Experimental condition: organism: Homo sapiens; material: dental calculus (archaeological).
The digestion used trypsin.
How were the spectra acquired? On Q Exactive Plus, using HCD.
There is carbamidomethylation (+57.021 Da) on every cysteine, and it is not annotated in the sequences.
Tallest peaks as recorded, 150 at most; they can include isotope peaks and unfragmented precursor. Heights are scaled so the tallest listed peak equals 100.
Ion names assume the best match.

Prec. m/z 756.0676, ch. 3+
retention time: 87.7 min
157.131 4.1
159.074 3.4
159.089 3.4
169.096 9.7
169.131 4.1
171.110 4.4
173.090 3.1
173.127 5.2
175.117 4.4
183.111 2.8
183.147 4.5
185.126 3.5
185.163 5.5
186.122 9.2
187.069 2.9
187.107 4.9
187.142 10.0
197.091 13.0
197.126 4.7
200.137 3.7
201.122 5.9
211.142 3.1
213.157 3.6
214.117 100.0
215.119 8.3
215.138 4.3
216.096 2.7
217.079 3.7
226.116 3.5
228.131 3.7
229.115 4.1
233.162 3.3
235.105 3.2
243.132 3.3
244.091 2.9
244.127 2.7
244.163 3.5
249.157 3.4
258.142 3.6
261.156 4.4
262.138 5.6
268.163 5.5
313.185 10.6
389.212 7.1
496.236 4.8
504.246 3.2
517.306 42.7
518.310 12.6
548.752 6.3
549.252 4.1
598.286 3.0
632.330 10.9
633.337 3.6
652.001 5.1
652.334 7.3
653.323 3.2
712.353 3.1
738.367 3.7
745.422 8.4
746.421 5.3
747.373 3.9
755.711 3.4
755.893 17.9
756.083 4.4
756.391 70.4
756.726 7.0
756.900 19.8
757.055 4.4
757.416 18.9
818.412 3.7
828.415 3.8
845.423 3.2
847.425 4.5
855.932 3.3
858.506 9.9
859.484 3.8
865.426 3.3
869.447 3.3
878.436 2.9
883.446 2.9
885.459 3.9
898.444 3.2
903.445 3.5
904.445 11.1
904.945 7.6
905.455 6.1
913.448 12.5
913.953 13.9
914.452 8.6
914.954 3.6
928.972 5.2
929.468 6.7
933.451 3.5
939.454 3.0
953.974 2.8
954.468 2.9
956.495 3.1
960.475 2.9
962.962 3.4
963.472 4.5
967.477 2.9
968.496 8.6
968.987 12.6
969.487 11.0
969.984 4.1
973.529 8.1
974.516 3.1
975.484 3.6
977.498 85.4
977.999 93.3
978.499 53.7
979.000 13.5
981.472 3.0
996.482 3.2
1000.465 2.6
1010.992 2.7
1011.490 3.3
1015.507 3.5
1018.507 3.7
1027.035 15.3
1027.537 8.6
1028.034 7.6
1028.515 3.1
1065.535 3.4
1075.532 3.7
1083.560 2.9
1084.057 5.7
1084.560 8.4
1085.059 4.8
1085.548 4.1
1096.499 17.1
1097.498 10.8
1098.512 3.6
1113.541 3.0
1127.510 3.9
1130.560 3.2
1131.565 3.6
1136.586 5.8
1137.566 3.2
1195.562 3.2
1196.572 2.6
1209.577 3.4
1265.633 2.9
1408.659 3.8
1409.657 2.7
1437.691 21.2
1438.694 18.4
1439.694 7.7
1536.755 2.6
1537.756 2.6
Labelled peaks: int. VS-H2O = 169.096, int. VP-CO = 169.131, a2 = 186.122, int. VS = 187.107, b2-NH3 = 197.091, int. VP = 197.126, int. DI-CO = 201.122, b2 = 214.117, b2 M+1 = 215.119, int. SQ = 216.096, int. DI = 229.115, y2-H2O = 244.127, y2 = 262.138, b3 = 313.185, y4 = 517.306, y4 M+1 = 518.310, y5 = 632.330, y5 M+1 = 633.337, y16(3+) = 652.001, y16(3+) M+1 = 652.334, y6 = 745.422, y6 M+1 = 746.421, y7 = 858.506, y14(2+) = 885.459, y15(2+) = 928.972, y15(2+) M+1 = 929.468, y8-NH3 = 956.495, y16-H2O(2+) = 968.496, y16-NH3(2+) = 968.987, y16-NH3(2+) M+1 = 969.487, y16-NH3(2+) M+2 = 969.984, y8 = 973.529, y16(2+) = 977.498, y16(2+) M+1 = 977.999, y16(2+) M+2 = 978.499, y16(2+) M+3 = 979.000, y17-NH3(2+) = 1018.507, y17(2+) = 1027.035, y17(2+) M+1 = 1027.537, y17(2+) M+2 = 1028.034, y18-NH3(2+) = 1075.532, y18(2+) = 1084.057, y18(2+) M+1 = 1084.560, y18(2+) M+2 = 1085.059, y9 = 1136.586, b12 = 1408.659, b12 M+1 = 1409.657
Plausible peptides:
1) VNVPSYRVSQYDIIDVRDK, 0.99
Modified residues: none
Mass error: +2.5 ppm
Share of listed intensity explained: 53%
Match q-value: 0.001
Measured neutral mass: 2265.181 Da
Residues whose order the peaks leave open: Y6-Q10, V16-R17, D18-K19